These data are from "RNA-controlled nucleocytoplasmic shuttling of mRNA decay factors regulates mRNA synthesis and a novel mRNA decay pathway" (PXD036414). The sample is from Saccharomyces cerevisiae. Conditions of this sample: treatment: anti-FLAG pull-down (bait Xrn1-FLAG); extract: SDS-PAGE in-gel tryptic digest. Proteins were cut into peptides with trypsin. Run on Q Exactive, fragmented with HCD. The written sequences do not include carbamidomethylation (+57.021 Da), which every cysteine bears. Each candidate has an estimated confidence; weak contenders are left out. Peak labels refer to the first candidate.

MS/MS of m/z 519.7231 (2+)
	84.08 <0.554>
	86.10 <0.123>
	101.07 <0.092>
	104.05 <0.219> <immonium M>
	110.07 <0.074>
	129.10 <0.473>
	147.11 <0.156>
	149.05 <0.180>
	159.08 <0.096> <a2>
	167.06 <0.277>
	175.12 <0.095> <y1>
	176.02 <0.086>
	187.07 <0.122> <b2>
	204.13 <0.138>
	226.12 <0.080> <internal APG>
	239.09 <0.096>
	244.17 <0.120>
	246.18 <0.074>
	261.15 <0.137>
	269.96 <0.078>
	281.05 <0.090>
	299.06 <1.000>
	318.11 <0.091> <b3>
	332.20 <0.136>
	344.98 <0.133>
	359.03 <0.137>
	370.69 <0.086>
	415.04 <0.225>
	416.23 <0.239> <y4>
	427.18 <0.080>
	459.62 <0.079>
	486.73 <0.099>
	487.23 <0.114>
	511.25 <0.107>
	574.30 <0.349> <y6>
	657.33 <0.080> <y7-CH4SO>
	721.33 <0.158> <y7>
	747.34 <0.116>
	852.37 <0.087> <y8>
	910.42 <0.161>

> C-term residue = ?
Arginine, R.

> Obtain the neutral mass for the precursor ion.
1037.432 Da, calculated as (m/z − 1.00728) × 2.

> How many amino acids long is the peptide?
10 amino acid residues.

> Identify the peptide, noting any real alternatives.
DAMM[Oxidation]SAPGSR (confident, 99%)

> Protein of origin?
ATP-dependent RNA helicase DED1 (DED1, P06634), residues 531 to 540.